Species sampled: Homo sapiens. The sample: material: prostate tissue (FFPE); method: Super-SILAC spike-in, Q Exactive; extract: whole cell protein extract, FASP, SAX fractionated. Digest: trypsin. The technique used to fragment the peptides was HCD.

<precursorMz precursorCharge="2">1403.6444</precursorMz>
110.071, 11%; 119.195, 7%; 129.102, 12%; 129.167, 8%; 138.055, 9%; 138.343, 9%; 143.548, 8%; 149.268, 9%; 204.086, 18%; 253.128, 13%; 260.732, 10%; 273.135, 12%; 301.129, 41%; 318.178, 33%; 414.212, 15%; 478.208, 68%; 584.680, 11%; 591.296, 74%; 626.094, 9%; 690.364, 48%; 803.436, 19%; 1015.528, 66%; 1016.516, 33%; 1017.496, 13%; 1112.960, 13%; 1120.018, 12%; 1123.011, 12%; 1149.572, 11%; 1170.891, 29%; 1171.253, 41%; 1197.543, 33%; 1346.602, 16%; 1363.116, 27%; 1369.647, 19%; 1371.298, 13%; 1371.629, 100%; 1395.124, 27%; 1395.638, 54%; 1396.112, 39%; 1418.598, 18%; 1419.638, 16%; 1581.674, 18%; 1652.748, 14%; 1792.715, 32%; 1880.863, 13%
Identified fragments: y3 +GNK 318.178 | y4 +C[+57.0215] 478.208 | y5 +L 591.296 | y6 +V 690.364 | y7 +I 803.436 | y9 +PD 1015.528 | y13 1581.674 | y14 +A 1652.748 | y22²⁺ 1346.602 | b2 +NW 301.129 | b3 +I 414.212 | b8 1017.496 | y1-H2O 129.102 | b11-NH3 1371.629 | a2 273.135 | precursor-NH3²⁺ 1395.124 | imm(H) 110.071
Best candidate: NWISQLQM[+15.9949]HAYC[+57.0215]ENPDIVLC[+57.0215]GNK
Probability: 0.99
PTMs: oxidation on M8, carbamidomethylation on C12 and carbamidomethylation on C20
Bond coverage: 12 of 22
Protein: Ras-related protein Rab-27A (RAB27A, P51159)
Position in protein: 112-134
Protein's organism: Homo sapiens
Measured neutral mass: 2805.274 Da